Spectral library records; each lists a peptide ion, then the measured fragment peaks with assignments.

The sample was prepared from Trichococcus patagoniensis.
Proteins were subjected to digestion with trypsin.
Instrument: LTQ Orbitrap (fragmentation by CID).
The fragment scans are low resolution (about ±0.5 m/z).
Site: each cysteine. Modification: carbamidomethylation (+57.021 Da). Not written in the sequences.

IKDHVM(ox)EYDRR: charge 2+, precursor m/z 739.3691
[
313.19[0.02]
331.16[0.08] (y2)
529.38[0.10]
552.20[0.03] (y8-H2O++)
561.37[0.31] (y8++)
586.96[0.01]
593.28[0.01] (b5)
618.71[0.03] (y9++)
668.24[0.01]
693.68[0.01]
698.60[0.16]
707.29[1.00]
707.99[0.23]
708.89[0.02]
709.52[0.02]
721.56[0.07]
722.46[0.01]
729.87[0.01]
730.47[0.22] (precursor-H2O++)
790.96[0.01]
805.24[0.01]
1083.36[0.07]
1084.18[0.01]
1129.19[0.01]
1147.28[0.14] (b9)
1148.37[0.04] (b9 isotope)
1303.30[0.01]
]
Chance of being right: 0.99

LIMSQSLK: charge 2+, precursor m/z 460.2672
[
133.09[0.01]
175.00[0.01]
176.78[0.02]
198.79[0.10] (a2)
226.79[0.22] (b2)
257.12[0.01]
286.21[0.02]
312.85[0.01]
327.47[0.01]
347.06[0.04] (y3)
357.50[0.02]
388.38[0.01]
414.20[0.02]
415.12[0.01]
416.11[0.03]
425.24[0.01]
431.98[0.02]
432.90[0.02]
441.08[0.01]
442.35[0.06]
443.17[0.02]
445.16[0.01]
451.05[0.05] (precursor-H2O++)
451.68[0.01]
468.84[0.01]
475.17[0.01]
492.01[0.01]
547.43[0.01]
562.13[0.07] (y5)
584.02[0.01]
603.99[0.06]
675.29[0.01]
693.17[1.00] (y6)
773.07[0.02] (b7)
806.06[0.02]
806.67[0.01]
]
Chance of being right: 0.99

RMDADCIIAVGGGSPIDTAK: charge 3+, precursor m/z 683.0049
[
488.08[0.09] (b8++)
523.70[0.30] (b9++)
531.35[0.07]
535.69[0.09]
541.78[0.21]
552.80[0.08]
564.05[0.20]
573.17[0.77] (b10++)
574.26[0.07]
592.06[0.08]
601.60[0.56] (b11++)
621.49[0.07]
630.08[0.25] (b12++)
644.21[0.15] (y6)
647.11[0.16]
648.77[0.42]
649.62[0.22]
656.66[0.11]
658.70[0.24] (b13++)
662.06[0.22]
664.87[0.07]
665.64[0.09]
666.81[1.00]
671.29[0.07]
673.55[0.18]
702.21[0.10] (b14++)
731.06[0.13]
742.57[0.09]
754.17[0.07]
770.24[0.12]
774.51[0.19]
775.59[0.07]
783.41[0.13]
784.40[0.08]
788.31[0.13] (y8)
804.02[0.07]
813.14[0.10]
819.60[0.07]
822.34[0.10]
823.36[0.13]
824.13[0.07]
827.20[0.20]
831.48[0.08]
843.73[0.07]
845.44[0.30] (y9)
852.26[0.08]
861.04[0.11]
862.04[0.15]
869.00[0.08]
884.34[0.32]
899.18[0.07]
902.35[0.40] (y10)
903.46[0.06] (y10 isotope)
911.93[0.08]
912.55[0.10]
915.25[0.09] (b18++)
917.16[0.15]
924.26[0.07]
932.57[0.13]
946.95[0.07]
975.22[0.08] (b8)
1046.00[0.09]
1046.80[0.15]
1072.14[0.07]
]
Chance of being right: 0.99